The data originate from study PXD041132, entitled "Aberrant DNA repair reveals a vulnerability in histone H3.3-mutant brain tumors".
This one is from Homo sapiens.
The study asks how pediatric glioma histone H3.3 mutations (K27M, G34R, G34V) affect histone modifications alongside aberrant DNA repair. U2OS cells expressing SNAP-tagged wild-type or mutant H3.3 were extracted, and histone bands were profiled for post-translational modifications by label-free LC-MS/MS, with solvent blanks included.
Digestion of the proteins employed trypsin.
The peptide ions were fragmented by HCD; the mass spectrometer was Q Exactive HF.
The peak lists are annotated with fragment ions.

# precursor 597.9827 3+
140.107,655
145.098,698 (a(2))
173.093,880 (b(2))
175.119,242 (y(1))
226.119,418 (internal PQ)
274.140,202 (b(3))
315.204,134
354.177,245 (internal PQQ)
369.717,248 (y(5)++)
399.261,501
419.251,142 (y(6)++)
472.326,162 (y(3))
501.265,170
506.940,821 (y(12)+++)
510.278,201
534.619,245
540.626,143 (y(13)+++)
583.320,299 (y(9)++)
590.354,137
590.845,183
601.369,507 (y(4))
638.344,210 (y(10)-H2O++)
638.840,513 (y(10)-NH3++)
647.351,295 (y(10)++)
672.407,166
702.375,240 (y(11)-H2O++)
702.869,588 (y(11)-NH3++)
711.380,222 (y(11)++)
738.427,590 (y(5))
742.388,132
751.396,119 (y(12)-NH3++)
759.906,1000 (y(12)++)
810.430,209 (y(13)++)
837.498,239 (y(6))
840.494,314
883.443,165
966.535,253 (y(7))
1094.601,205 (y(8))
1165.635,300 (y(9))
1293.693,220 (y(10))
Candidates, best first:
  TATPQQAQEVHEK(prop)LR, 85%
  other, 15%
Modified residues: propionylation on K13 | Formula: C76H126N24O26 | Monoisotopic mass: 1790.9275 Da | Error: -0.7 ppm | Intensity explained: 77% | Backbone bonds with an ion: 12 of 14 | Protein: Triosephosphate isomerase (TPI1, P60174) | Residues: 176-190 | Observed mass: 1790.926 Da